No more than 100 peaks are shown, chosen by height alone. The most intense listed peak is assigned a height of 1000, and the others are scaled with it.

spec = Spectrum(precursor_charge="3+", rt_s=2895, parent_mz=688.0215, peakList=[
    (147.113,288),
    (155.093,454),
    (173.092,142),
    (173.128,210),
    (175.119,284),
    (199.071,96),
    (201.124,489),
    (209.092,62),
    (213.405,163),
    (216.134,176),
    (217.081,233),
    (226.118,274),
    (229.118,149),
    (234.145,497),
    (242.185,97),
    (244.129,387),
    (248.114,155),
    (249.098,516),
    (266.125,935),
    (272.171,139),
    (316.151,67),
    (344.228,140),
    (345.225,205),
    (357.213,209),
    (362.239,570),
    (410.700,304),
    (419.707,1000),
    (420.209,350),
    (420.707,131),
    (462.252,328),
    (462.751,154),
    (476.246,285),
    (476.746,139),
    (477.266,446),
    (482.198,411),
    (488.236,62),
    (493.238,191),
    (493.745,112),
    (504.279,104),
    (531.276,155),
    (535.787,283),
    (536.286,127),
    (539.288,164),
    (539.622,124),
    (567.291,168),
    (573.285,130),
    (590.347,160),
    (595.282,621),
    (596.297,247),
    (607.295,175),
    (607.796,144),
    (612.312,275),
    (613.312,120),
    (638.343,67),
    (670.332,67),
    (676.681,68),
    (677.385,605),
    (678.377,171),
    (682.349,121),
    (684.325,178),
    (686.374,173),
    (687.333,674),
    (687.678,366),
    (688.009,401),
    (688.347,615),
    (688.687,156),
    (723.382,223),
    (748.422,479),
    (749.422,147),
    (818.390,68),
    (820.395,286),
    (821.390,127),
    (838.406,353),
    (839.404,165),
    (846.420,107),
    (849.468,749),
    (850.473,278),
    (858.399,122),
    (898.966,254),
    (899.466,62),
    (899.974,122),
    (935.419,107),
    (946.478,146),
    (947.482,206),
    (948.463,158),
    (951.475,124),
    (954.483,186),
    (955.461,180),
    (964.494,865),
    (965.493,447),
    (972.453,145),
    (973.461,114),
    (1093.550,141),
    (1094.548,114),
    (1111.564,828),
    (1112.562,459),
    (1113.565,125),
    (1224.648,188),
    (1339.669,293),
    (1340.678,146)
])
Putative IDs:
#1 HQSELKDIFDTASIDKSK | near certain
Matched intensity: 70% | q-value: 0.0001 | From protein: Reelin (DPMN_131701, A0A9D4FR46) | Neutral mass: 2061.043 Da
Ions assigned:
ion	m/z
y1 +K	147.11
y2 +S	234.15
y3 +K	362.24
y4 +D	477.27
y5 +I	590.35
y6 +S	677.39
y7 +A	748.42
y8 +T	849.47
y9 +D	964.49
y10 +F	1111.56
y11 +I	1224.65
y12 +D	1339.67
y12++	670.33
y16++	898.97
b2 +HQ	266.13
b4 +SE	482.20
b5 +L	595.28
b6 +K	723.38
b7 +D	838.41
b7++	419.71
b8 +I	951.48
b8++	476.25
b10++ +FD	607.30
y2-H2O	216.13
y3-H2O	344.23
y9-H2O	946.48
y9-NH3	947.48
y10-H2O	1093.55
y17-NH3++	954.48
b2-H2O	248.11
b2-NH3	249.10
b7-H2O	820.40
b7-H2O++	410.70
b12-H2O++	684.33
a5	567.29
prec-NH3+++	682.35
int(TA)	173.09
int(SI-CO)	173.13
int(SE-H2O)	199.07
int(SI)	201.12
int(SE)	217.08
int(DI)	229.12
int(LK)	242.19
int(KD)	244.13
int(SID)	316.15
int(LKD)	357.21
int(KDIF)	504.28
b7++ isotope	420.21
b7++ 2nd isotope	420.71
b8++ isotope	476.75
b10++ isotope	607.80
y7 isotope	749.42
b7 isotope	839.40
y8 isotope	850.47
y16++ isotope	899.47
y16++ 2nd isotope	899.97
y9 isotope	965.49
y10-H2O isotope	1094.55
y10 isotope	1112.56
y10 2nd isotope	1113.57
y12 isotope	1340.68

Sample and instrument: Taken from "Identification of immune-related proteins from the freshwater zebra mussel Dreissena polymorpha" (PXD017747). The material is from Dreissena polymorpha. The peptides come from proteins digested with trypsin. Spectra from Q Exactive HF.